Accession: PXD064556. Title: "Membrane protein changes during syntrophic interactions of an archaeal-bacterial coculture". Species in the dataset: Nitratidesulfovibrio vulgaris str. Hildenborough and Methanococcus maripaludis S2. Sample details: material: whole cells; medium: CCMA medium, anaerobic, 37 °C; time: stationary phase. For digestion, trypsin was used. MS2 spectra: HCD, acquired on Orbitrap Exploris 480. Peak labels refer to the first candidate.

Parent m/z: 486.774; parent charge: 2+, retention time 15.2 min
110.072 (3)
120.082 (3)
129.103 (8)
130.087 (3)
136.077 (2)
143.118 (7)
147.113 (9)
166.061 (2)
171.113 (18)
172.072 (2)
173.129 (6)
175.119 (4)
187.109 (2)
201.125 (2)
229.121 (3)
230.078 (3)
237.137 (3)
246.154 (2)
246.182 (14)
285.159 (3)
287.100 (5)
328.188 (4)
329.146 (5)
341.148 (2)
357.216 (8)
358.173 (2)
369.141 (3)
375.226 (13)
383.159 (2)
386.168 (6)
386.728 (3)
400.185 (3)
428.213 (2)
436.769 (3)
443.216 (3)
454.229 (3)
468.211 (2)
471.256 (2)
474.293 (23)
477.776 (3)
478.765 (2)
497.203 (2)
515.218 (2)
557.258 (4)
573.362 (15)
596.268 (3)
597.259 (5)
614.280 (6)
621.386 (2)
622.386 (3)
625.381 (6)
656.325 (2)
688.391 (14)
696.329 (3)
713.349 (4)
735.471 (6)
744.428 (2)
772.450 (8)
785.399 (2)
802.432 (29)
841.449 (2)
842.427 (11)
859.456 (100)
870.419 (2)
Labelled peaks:
ion	m/z
y1	147.113
y2	246.182
y3	375.226
y4	474.293
y5	573.362
y6	688.391
y7	802.432
y8	859.456
b2	171.113
b3	285.159
b4	400.185
y1-18	129.103
y1-17	130.087
y3-18	357.216
y7-17	785.399
y8-18	841.449
y8-17	842.427
b4-17	383.159
a2	143.118
internal GN	172.072
internal VE-28	201.125
internal VE	229.121
internal ND	230.078
internal GND	287.100
internal VVE	328.188
internal NDV	329.146
internal GNDV	386.168
internal NDVV	428.213
internal DVVE	443.216
Shortlist: {"IGNDVVEVK": 0.99}
Mods: none; Formula: C42H73N11O15; Bond coverage: 8 of 8; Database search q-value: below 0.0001